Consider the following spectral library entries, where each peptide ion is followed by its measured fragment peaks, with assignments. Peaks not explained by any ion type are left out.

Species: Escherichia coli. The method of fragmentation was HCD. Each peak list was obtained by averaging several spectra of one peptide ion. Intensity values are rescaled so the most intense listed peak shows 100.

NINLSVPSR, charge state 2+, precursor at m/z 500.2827
70.066 36 imm P
72.082 51 imm V
86.097 100 imm L/I
87.056 9 a1
175.119 26 y1
183.113 7 internal-LS-H2O
200.140 47 a2
201.124 7 internal-LS
342.178 8 b3
359.205 7 y3
545.306 11 y5
772.432 22 y7
Conf.: near certain, 99%